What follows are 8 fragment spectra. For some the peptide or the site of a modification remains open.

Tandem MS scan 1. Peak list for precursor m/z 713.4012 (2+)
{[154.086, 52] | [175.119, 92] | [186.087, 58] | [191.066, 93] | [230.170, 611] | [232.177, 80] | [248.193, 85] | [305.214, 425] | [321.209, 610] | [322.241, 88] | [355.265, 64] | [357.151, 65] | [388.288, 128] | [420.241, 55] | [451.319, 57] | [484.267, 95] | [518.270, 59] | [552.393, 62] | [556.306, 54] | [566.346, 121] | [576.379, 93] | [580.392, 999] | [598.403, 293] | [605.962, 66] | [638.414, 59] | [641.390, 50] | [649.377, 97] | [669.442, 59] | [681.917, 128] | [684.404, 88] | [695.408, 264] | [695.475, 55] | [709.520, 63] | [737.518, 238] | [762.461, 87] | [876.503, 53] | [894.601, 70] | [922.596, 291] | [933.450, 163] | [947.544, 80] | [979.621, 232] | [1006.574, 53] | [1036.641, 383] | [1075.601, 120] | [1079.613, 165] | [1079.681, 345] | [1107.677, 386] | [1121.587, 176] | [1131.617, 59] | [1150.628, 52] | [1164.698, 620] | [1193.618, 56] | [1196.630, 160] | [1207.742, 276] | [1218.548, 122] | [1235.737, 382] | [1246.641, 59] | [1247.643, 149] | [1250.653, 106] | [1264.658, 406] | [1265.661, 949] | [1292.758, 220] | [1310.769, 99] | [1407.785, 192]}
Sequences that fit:
1. (tmtpro)-K(tmtpro)GQGGAGAGD, probability 0.99
Modifications: a TMTpro tag on the N-terminus and a TMTpro tag on K1
Elemental formula: C47[13C]14H102N14[15N]4O20
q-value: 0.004
Protein: Small ribosomal subunit protein uS4 (Rps9, Q6ZWN5)
Fragment matches:
{[154.086, 52] "unknown" | [175.119, 92] "unknown" | [186.087, 58] "internal GGA" | [191.066, 93] "y2" | [230.170, 611] "unknown" | [232.177, 80] "unknown" | [248.193, 85] "unknown" | [305.214, 425] "cleaved tag" | [321.209, 610] "unknown" | [322.241, 88] "unknown" | [355.265, 64] "unknown" | [357.151, 65] "unknown" | [388.288, 128] "unknown" | [420.241, 55] "unknown" | [451.319, 57] "unknown" | [484.267, 95] "unknown" | [518.270, 59] "unknown" | [552.393, 62] "unknown" | [556.306, 54] "unknown" | [566.346, 121] "unknown" | [576.379, 93] "unknown" | [580.392, 999] "unknown" | [598.403, 293] "unknown" | [605.962, 66] "unknown" | [638.414, 59] "unknown" | [641.390, 50] "unknown" | [649.377, 97] "unknown" | [669.442, 59] "unknown" | [681.917, 128] "unknown" | [684.404, 88] "unknown" | [695.408, 264] "unknown" | [695.475, 55] "unknown" | [709.520, 63] "a1" | [737.518, 238] "b1" | [762.461, 87] "unknown" | [876.503, 53] "unknown" | [894.601, 70] "a3" | [922.596, 291] "b3" | [933.450, 163] "unknown" | [947.544, 80] "unknown" | [979.621, 232] "b4" | [1006.574, 53] "unknown" | [1036.641, 383] "b5" | [1075.601, 120] "unknown" | [1079.613, 165] "unknown" | [1079.681, 345] "a6" | [1107.677, 386] "b6" | [1121.587, 176] "unknown" | [1131.617, 59] "unknown" | [1150.628, 52] "unknown" | [1164.698, 620] "b7" | [1193.618, 56] "unknown" | [1196.630, 160] "unknown" | [1207.742, 276] "a8" | [1218.548, 122] "unknown" | [1235.737, 382] "b8" | [1246.641, 59] "unknown" | [1247.643, 149] "unknown" | [1250.653, 106] "unknown" | [1264.658, 406] "unknown" | [1265.661, 949] "unknown" | [1292.758, 220] "b9" | [1310.769, 99] "unknown" | [1407.785, 192] "unknown"}

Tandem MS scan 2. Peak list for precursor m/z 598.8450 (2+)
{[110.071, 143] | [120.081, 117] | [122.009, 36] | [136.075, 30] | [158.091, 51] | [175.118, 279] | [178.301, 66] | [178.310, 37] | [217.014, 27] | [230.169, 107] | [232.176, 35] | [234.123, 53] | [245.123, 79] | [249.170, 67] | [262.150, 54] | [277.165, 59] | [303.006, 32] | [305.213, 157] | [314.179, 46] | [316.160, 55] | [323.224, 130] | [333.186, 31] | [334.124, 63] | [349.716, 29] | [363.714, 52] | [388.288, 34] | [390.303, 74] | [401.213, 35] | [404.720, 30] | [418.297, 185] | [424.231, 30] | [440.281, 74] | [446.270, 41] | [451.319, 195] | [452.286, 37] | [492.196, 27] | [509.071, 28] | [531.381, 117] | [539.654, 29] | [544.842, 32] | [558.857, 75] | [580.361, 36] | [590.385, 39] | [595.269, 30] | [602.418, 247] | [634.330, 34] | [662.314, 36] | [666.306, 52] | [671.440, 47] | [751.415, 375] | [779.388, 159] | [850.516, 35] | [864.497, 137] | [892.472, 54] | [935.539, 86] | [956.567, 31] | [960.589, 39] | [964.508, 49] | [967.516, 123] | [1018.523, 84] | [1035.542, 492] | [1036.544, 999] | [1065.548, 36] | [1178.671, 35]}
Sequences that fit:
1. [+304.2071]-LLAC[+45.9877]IASR, probability 0.90
Protein: Small ribosomal subunit protein eS8 (Rps8, P62242)
Fragment matches:
{[110.071, 143] "unknown" | [120.081, 117] "unknown" | [122.009, 36] "unknown" | [136.075, 30] "unknown" | [158.091, 51] "y1-NH3" | [175.118, 279] "y1" | [178.301, 66] "unknown" | [178.310, 37] "unknown" | [217.014, 27] "unknown" | [230.169, 107] "unknown" | [232.176, 35] "unknown" | [234.123, 53] "unknown" | [245.123, 79] "y2-NH3" | [249.170, 67] "unknown" | [262.150, 54] "y2" | [277.165, 59] "unknown" | [303.006, 32] "unknown" | [305.213, 157] "cleaved tag" | [314.179, 46] "unknown" | [316.160, 55] "y3-NH3" | [323.224, 130] "unknown" | [333.186, 31] "y3" | [334.124, 63] "internal LAC[+45.9877]" | [349.716, 29] "unknown" | [363.714, 52] "unknown" | [388.288, 34] "unknown" | [390.303, 74] "a1" | [401.213, 35] "unknown" | [404.720, 30] "unknown" | [418.297, 185] "b1" | [424.231, 30] "unknown" | [440.281, 74] "unknown" | [446.270, 41] "y4" | [451.319, 195] "unknown" | [452.286, 37] "unknown" | [492.196, 27] "unknown" | [509.071, 28] "unknown" | [531.381, 117] "b2" | [539.654, 29] "unknown" | [544.842, 32] "unknown" | [558.857, 75] "unknown" | [580.361, 36] "unknown" | [590.385, 39] "unknown" | [595.269, 30] "y5" | [602.418, 247] "b3" | [634.330, 34] "unknown" | [662.314, 36] "unknown" | [666.306, 52] "y6" | [671.440, 47] "unknown" | [751.415, 375] "b4" | [779.388, 159] "y7" | [850.516, 35] "unknown" | [864.497, 137] "b5" | [892.472, 54] "unknown" | [935.539, 86] "b6" | [956.567, 31] "unknown" | [960.589, 39] "unknown" | [964.508, 49] "unknown" | [967.516, 123] "unknown" | [1018.523, 84] "unknown" | [1035.542, 492] "unknown" | [1036.544, 999] "unknown" | [1065.548, 36] "unknown" | [1178.671, 35] "unknown"}

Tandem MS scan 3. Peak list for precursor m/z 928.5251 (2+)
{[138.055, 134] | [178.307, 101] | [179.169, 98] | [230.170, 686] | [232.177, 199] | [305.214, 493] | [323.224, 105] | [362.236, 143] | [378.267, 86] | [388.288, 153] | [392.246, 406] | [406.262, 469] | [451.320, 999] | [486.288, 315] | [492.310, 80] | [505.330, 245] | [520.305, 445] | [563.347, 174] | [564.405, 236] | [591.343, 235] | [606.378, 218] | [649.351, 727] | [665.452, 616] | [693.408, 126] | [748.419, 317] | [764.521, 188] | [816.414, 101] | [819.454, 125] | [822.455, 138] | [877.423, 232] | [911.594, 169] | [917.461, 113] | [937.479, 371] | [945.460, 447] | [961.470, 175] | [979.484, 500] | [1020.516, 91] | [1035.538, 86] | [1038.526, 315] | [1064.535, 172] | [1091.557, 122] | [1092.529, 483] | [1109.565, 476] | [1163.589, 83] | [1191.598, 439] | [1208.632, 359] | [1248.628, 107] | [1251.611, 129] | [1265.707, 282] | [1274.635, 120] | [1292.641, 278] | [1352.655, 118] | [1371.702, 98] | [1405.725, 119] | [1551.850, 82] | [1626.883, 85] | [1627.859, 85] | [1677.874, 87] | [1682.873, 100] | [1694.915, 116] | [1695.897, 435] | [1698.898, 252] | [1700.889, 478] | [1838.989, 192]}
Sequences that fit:
1. (tmtpro)-TNAE(-h2o)NEFVTIK(tmtpro), probability 0.75
2. (tmtpro)-TNAENE(-h2o)FVTIK(tmtpro), probability 0.10
Fragment matches for the first candidate:
{[138.055, 134] "unknown" | [178.307, 101] "unknown" | [179.169, 98] "unknown" | [230.170, 686] "unknown" | [232.177, 199] "unknown" | [305.214, 493] "cleaved tag" | [323.224, 105] "unknown" | [362.236, 143] "unknown" | [378.267, 86] "a1" | [388.288, 153] "unknown" | [392.246, 406] "unknown" | [406.262, 469] "b1" | [451.320, 999] "y1" | [486.288, 315] "unknown" | [492.310, 80] "a2" | [505.330, 245] "unknown" | [520.305, 445] "b2" | [563.347, 174] "a3" | [564.405, 236] "y2" | [591.343, 235] "b3" | [606.378, 218] "unknown" | [649.351, 727] "unknown" | [665.452, 616] "y3" | [693.408, 126] "unknown" | [748.419, 317] "unknown" | [764.521, 188] "y4" | [816.414, 101] "b5" | [819.454, 125] "unknown" | [822.455, 138] "unknown" | [877.423, 232] "unknown" | [911.594, 169] "y5" | [917.461, 113] "a6" | [937.479, 371] "unknown" | [945.460, 447] "b6" | [961.470, 175] "unknown" | [979.484, 500] "unknown" | [1020.516, 91] "unknown" | [1035.538, 86] "unknown" | [1038.526, 315] "unknown" | [1064.535, 172] "a7" | [1091.557, 122] "unknown" | [1092.529, 483] "b7" | [1109.565, 476] "unknown" | [1163.589, 83] "unknown" | [1191.598, 439] "b8" | [1208.632, 359] "unknown" | [1248.628, 107] "unknown" | [1251.611, 129] "unknown" | [1265.707, 282] "y8" | [1274.635, 120] "b9-H2O" | [1292.641, 278] "b9" | [1352.655, 118] "unknown" | [1371.702, 98] "unknown" | [1405.725, 119] "b10" | [1551.850, 82] "unknown" | [1626.883, 85] "unknown" | [1627.859, 85] "unknown" | [1677.874, 87] "unknown" | [1682.873, 100] "unknown" | [1694.915, 116] "unknown" | [1695.897, 435] "unknown" | [1698.898, 252] "unknown" | [1700.889, 478] "unknown" | [1838.989, 192] "unknown"}

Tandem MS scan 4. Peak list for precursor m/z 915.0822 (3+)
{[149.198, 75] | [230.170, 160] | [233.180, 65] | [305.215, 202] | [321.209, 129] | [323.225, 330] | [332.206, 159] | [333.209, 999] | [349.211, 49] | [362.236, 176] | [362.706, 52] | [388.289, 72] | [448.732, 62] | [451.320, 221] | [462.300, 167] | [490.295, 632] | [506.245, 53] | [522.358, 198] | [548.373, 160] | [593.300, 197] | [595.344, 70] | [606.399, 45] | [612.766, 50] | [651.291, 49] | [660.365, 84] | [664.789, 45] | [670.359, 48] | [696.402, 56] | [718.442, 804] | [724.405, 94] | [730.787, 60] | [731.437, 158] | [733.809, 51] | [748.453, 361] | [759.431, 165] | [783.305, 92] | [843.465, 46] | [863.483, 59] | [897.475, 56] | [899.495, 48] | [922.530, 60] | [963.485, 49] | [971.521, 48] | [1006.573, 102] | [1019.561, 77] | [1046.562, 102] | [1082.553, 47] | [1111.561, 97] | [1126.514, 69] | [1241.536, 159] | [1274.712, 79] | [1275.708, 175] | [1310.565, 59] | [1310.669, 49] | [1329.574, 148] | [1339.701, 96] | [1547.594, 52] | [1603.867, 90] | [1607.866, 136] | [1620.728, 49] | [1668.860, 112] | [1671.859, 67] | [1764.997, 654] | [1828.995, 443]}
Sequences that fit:
1. [+304.2071]-NAPHGDDDDSC[+45.9877]SINSDPEAK[+304.2071] as its M+2 isotope, probability 0.90
Protein: Amyloid beta precursor protein binding family B member 2 (Apbb2, Q9DBR4)
Fragment matches:
{[149.198, 75] "unknown" | [230.170, 160] "unknown" | [233.180, 65] "unknown" | [305.215, 202] "cleaved tag" | [321.209, 129] "unknown" | [323.225, 330] "unknown" | [332.206, 159] "unknown" | [333.209, 999] "unknown" | [349.211, 49] "unknown" | [362.236, 176] "unknown" | [362.706, 52] "b4++" | [388.289, 72] "unknown" | [448.732, 62] "b6++" | [451.320, 221] "y1" | [462.300, 167] "a2" | [490.295, 632] "b2" | [506.245, 53] "b7++" | [522.358, 198] "y2" | [548.373, 160] "unknown" | [593.300, 197] "unknown" | [595.344, 70] "unknown" | [606.399, 45] "unknown" | [612.766, 50] "unknown" | [651.291, 49] "unknown" | [660.365, 84] "unknown" | [664.789, 45] "b10++" | [670.359, 48] "unknown" | [696.402, 56] "unknown" | [718.442, 804] "unknown" | [724.405, 94] "b4" | [730.787, 60] "unknown" | [731.437, 158] "unknown" | [733.809, 51] "unknown" | [748.453, 361] "y4" | [759.431, 165] "unknown" | [783.305, 92] "unknown" | [843.465, 46] "unknown" | [863.483, 59] "y5" | [897.475, 56] "unknown" | [899.495, 48] "unknown" | [922.530, 60] "unknown" | [963.485, 49] "unknown" | [971.521, 48] "unknown" | [1006.573, 102] "unknown" | [1019.561, 77] "unknown" | [1046.562, 102] "unknown" | [1082.553, 47] "unknown" | [1111.561, 97] "unknown" | [1126.514, 69] "b8" | [1241.536, 159] "b9" | [1274.712, 79] "unknown" | [1275.708, 175] "unknown" | [1310.565, 59] "b10-H2O" | [1310.669, 49] "unknown" | [1329.574, 148] "unknown" | [1339.701, 96] "unknown" | [1547.594, 52] "unknown" | [1603.867, 90] "unknown" | [1607.866, 136] "unknown" | [1620.728, 49] "unknown" | [1668.860, 112] "unknown" | [1671.859, 67] "unknown" | [1764.997, 654] "unknown" | [1828.995, 443] "unknown"}

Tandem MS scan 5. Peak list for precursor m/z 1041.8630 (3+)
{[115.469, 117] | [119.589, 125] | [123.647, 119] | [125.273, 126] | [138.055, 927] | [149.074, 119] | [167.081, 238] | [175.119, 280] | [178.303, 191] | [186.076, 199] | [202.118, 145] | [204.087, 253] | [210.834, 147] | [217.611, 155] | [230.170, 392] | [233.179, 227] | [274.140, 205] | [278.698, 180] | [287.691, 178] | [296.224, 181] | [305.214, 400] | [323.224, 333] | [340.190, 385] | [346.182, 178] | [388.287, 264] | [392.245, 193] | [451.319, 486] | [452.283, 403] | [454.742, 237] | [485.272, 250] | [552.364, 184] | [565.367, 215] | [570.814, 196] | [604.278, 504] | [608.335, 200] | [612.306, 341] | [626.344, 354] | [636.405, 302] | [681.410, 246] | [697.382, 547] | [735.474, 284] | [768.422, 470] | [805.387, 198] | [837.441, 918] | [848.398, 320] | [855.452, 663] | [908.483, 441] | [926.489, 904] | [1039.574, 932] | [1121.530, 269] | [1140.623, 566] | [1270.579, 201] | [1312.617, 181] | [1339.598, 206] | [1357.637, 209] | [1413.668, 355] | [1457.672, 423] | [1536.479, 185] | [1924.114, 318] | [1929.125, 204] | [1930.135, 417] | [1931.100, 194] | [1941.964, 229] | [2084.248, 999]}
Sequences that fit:
1. (tmtpro)-SFSAASAITPSVSRTSFSSVSRSGGGGGGR as its M+2 isotope, probability 0.90
Modifications: a TMTpro tag on the N-terminus
Elemental formula: C124[13C]7H214N40[15N]2O46
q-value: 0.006
Protein: Keratin, type II cytoskeletal 5 (Krt5, Q922U2)
Fragment matches:
{[115.469, 117] "unknown" | [119.589, 125] "unknown" | [123.647, 119] "unknown" | [125.273, 126] "unknown" | [138.055, 927] "unknown" | [149.074, 119] "unknown" | [167.081, 238] "unknown" | [175.119, 280] "y1" | [178.303, 191] "unknown" | [186.076, 199] "unknown" | [202.118, 145] "unknown" | [204.087, 253] "unknown" | [210.834, 147] "unknown" | [217.611, 155] "unknown" | [230.170, 392] "unknown" | [233.179, 227] "unknown" | [274.140, 205] "internal SVS" | [278.698, 180] "unknown" | [287.691, 178] "unknown" | [296.224, 181] "unknown" | [305.214, 400] "cleaved tag" | [323.224, 333] "unknown" | [340.190, 385] "unknown" | [346.182, 178] "y4" | [388.287, 264] "unknown" | [392.245, 193] "b1" | [451.319, 486] "unknown" | [452.283, 403] "unknown" | [454.742, 237] "unknown" | [485.272, 250] "unknown" | [552.364, 184] "unknown" | [565.367, 215] "unknown" | [570.814, 196] "unknown" | [604.278, 504] "y8" | [608.335, 200] "b3-H2O" | [612.306, 341] "unknown" | [626.344, 354] "b3" | [636.405, 302] "unknown" | [681.410, 246] "unknown" | [697.382, 547] "b4" | [735.474, 284] "unknown" | [768.422, 470] "b5" | [805.387, 198] "unknown" | [837.441, 918] "b6-H2O" | [848.398, 320] "unknown" | [855.452, 663] "b6" | [908.483, 441] "b7-H2O" | [926.489, 904] "b7" | [1039.574, 932] "b8" | [1121.530, 269] "unknown" | [1140.623, 566] "b9" | [1270.579, 201] "unknown" | [1312.617, 181] "unknown" | [1339.598, 206] "unknown" | [1357.637, 209] "unknown" | [1413.668, 355] "unknown" | [1457.672, 423] "unknown" | [1536.479, 185] "unknown" | [1924.114, 318] "unknown" | [1929.125, 204] "unknown" | [1930.135, 417] "unknown" | [1931.100, 194] "unknown" | [1941.964, 229] "unknown" | [2084.248, 999] "unknown"}

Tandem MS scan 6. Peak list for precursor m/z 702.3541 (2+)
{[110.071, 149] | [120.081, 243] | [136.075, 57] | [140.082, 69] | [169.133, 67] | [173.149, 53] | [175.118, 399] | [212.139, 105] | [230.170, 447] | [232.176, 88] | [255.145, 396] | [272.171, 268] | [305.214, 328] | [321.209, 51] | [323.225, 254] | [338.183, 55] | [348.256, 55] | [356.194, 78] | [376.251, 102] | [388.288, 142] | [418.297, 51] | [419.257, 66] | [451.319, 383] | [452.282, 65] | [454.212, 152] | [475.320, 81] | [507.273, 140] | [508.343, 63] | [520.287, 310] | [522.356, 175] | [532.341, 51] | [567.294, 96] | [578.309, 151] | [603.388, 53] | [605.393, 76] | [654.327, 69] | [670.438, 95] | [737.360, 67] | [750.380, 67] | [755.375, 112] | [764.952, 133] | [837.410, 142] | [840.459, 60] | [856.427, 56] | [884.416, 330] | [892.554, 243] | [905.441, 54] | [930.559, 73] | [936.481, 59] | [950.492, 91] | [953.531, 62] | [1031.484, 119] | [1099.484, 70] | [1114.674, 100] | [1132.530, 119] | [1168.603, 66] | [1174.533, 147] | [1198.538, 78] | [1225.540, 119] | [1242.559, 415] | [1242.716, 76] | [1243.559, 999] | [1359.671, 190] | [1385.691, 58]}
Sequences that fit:
1. [+304.2071]-C[+45.9877]ISTEFTPR, probability 0.90
Fragment matches:
{[110.071, 149] "unknown" | [120.081, 243] "imm F" | [136.075, 57] "unknown" | [140.082, 69] "unknown" | [169.133, 67] "unknown" | [173.149, 53] "unknown" | [175.118, 399] "y1" | [212.139, 105] "unknown" | [230.170, 447] "unknown" | [232.176, 88] "unknown" | [255.145, 396] "y2-NH3" | [272.171, 268] "y2" | [305.214, 328] "cleaved tag" | [321.209, 51] "unknown" | [323.225, 254] "unknown" | [338.183, 55] "unknown" | [348.256, 55] "unknown" | [356.194, 78] "y3-NH3" | [376.251, 102] "unknown" | [388.288, 142] "unknown" | [418.297, 51] "unknown" | [419.257, 66] "unknown" | [451.319, 383] "unknown" | [452.282, 65] "unknown" | [454.212, 152] "b1" | [475.320, 81] "unknown" | [507.273, 140] "unknown" | [508.343, 63] "unknown" | [520.287, 310] "y4" | [522.356, 175] "unknown" | [532.341, 51] "unknown" | [567.294, 96] "b2" | [578.309, 151] "unknown" | [603.388, 53] "unknown" | [605.393, 76] "unknown" | [654.327, 69] "b3" | [670.438, 95] "unknown" | [737.360, 67] "b4-H2O" | [750.380, 67] "y6" | [755.375, 112] "b4" | [764.952, 133] "unknown" | [837.410, 142] "y7" | [840.459, 60] "unknown" | [856.427, 56] "a5" | [884.416, 330] "b5" | [892.554, 243] "unknown" | [905.441, 54] "unknown" | [930.559, 73] "unknown" | [936.481, 59] "unknown" | [950.492, 91] "y8" | [953.531, 62] "unknown" | [1031.484, 119] "b6" | [1099.484, 70] "unknown" | [1114.674, 100] "unknown" | [1132.530, 119] "b7" | [1168.603, 66] "unknown" | [1174.533, 147] "unknown" | [1198.538, 78] "unknown" | [1225.540, 119] "unknown" | [1242.559, 415] "unknown" | [1242.716, 76] "unknown" | [1243.559, 999] "unknown" | [1359.671, 190] "unknown" | [1385.691, 58] "unknown"}

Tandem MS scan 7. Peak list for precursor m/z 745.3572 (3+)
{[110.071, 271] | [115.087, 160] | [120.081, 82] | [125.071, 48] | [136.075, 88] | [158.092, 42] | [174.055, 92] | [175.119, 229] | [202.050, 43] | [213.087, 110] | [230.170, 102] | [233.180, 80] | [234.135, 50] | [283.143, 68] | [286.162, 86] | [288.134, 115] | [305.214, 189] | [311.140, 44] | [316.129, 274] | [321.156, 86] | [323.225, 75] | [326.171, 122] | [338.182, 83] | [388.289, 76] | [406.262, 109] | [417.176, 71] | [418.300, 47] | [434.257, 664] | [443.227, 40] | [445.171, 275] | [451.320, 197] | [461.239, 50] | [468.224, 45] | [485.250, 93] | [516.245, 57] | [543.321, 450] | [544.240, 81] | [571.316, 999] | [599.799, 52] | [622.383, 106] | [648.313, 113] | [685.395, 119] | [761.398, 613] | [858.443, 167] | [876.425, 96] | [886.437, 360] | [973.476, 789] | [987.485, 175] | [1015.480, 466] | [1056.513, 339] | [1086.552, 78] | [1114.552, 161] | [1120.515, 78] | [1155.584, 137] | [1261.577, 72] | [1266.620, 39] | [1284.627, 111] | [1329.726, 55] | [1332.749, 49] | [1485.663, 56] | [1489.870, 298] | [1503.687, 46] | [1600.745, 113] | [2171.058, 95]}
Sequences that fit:
1. (tmtpro)-EHPW(diox)EVM(ox)PDLYFYR, probability 0.85
Modifications: a TMTpro tag on the N-terminus, dioxidation on W4 and oxidation on M7
Elemental formula: C98[13C]7H145N21[15N]2O29S
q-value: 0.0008
Protein: Small ribosomal subunit protein uS2 (Rpsa, P14206)
Fragment matches:
{[110.071, 271] "imm H" | [115.087, 160] "unknown" | [120.081, 82] "imm F" | [125.071, 48] "unknown" | [136.075, 88] "imm Y" | [158.092, 42] "y1-NH3" | [174.055, 92] "unknown" | [175.119, 229] "y1" | [202.050, 43] "unknown" | [213.087, 110] "internal PD" | [230.170, 102] "unknown" | [233.180, 80] "unknown" | [234.135, 50] "unknown" | [283.143, 68] "internal YF-CO" | [286.162, 86] "b2++" | [288.134, 115] "internal PW(diox)-CO" | [305.214, 189] "cleaved tag" | [311.140, 44] "internal YF" | [316.129, 274] "internal PW(diox)" | [321.156, 86] "y2-NH3" | [323.225, 75] "unknown" | [326.171, 122] "internal PDL" | [338.182, 83] "y2" | [388.289, 76] "unknown" | [406.262, 109] "a1" | [417.176, 71] "unknown" | [418.300, 47] "unknown" | [434.257, 664] "b1" | [443.227, 40] "unknown" | [445.171, 275] "internal PW(diox)E" | [451.320, 197] "unknown" | [461.239, 50] "unknown" | [468.224, 45] "y3-NH3" | [485.250, 93] "y3" | [516.245, 57] "unknown" | [543.321, 450] "a2" | [544.240, 81] "internal PW(diox)EV" | [571.316, 999] "b2" | [599.799, 52] "unknown" | [622.383, 106] "unknown" | [648.313, 113] "y4" | [685.395, 119] "unknown" | [761.398, 613] "y5" | [858.443, 167] "a4" | [876.425, 96] "y6" | [886.437, 360] "b4" | [973.476, 789] "y7" | [987.485, 175] "a5" | [1015.480, 466] "b5" | [1056.513, 339] "y8-CH4SO" | [1086.552, 78] "a6" | [1114.552, 161] "b6" | [1120.515, 78] "y8" | [1155.584, 137] "y9-CH4SO" | [1261.577, 72] "b7" | [1266.620, 39] "unknown" | [1284.627, 111] "y10-CH4SO" | [1329.726, 55] "unknown" | [1332.749, 49] "unknown" | [1485.663, 56] "unknown" | [1489.870, 298] "unknown" | [1503.687, 46] "unknown" | [1600.745, 113] "unknown" | [2171.058, 95] "unknown"}

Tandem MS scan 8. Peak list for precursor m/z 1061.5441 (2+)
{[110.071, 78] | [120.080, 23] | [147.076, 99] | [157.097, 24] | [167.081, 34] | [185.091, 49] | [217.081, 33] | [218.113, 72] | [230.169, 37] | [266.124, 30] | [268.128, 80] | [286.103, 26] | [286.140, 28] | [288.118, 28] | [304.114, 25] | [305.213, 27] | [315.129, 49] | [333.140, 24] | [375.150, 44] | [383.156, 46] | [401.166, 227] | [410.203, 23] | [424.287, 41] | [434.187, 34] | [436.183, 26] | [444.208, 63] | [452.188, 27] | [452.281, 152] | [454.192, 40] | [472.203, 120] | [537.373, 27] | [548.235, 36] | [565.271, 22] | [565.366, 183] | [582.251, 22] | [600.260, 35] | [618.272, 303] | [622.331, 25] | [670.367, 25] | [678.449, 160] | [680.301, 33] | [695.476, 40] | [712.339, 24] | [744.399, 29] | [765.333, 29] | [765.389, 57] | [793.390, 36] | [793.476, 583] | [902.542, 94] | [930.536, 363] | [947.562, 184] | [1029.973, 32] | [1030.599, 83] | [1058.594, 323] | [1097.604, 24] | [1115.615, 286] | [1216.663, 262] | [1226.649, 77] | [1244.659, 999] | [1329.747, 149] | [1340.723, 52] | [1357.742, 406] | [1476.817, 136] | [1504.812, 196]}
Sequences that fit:
1. (tmtpro)-FLLDHQGELFPSTDAQ, probability 0.99
Modifications: a TMTpro tag on the N-terminus
Elemental formula: C90[13C]7H145N21[15N]2O30
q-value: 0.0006
Protein: Rho GTPase-activating protein 1 (Arhgap1, Q5FWK3)
Fragment matches:
{[110.071, 78] "imm H" | [120.080, 23] "imm F" | [147.076, 99] "y1" | [157.097, 24] "internal PS-CO" | [167.081, 34] "internal PS-H2O" | [185.091, 49] "internal PS" | [217.081, 33] "internal TD" | [218.113, 72] "y2" | [230.169, 37] "unknown" | [266.124, 30] "internal HQ" | [268.128, 80] "internal PST-H2O" | [286.103, 26] "internal STD-H2O" | [286.140, 28] "internal PST" | [288.118, 28] "internal TDA" | [304.114, 25] "internal STD" | [305.213, 27] "cleaved tag" | [315.129, 49] "y3-H2O" | [333.140, 24] "y3" | [375.150, 44] "internal STDA" | [383.156, 46] "unknown" | [401.166, 227] "internal PSTD" | [410.203, 23] "unknown" | [424.287, 41] "a1" | [434.187, 34] "y4" | [436.183, 26] "unknown" | [444.208, 63] "unknown" | [452.188, 27] "internal HQGE" | [452.281, 152] "b1" | [454.192, 40] "unknown" | [472.203, 120] "internal PSTDA" | [537.373, 27] "a2" | [548.235, 36] "unknown" | [565.271, 22] "unknown" | [565.366, 183] "b2" | [582.251, 22] "unknown" | [600.260, 35] "y6-H2O" | [618.272, 303] "y6" | [622.331, 25] "unknown" | [670.367, 25] "b9-H2O++" | [678.449, 160] "b3" | [680.301, 33] "unknown" | [695.476, 40] "unknown" | [712.339, 24] "unknown" | [744.399, 29] "b10-NH3++" | [765.333, 29] "y7" | [765.389, 57] "unknown" | [793.390, 36] "unknown" | [793.476, 583] "b4" | [902.542, 94] "a5" | [930.536, 363] "b5" | [947.562, 184] "unknown" | [1029.973, 32] "unknown" | [1030.599, 83] "a6" | [1058.594, 323] "b6" | [1097.604, 24] "b7-H2O" | [1115.615, 286] "b7" | [1216.663, 262] "a8" | [1226.649, 77] "b8-H2O" | [1244.659, 999] "b8" | [1329.747, 149] "a9" | [1340.723, 52] "b9-NH3" | [1357.742, 406] "b9" | [1476.817, 136] "a10" | [1504.812, 196] "b10"}

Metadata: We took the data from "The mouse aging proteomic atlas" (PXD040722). Sample: Mus musculus. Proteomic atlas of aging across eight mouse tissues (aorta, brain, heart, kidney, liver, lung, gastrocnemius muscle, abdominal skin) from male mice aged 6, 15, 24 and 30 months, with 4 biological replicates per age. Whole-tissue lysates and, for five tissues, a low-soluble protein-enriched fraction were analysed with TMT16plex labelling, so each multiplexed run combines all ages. The proteins were cleaved with trypsin. Measurements were performed with Orbitrap Fusion Lumos as the instrument.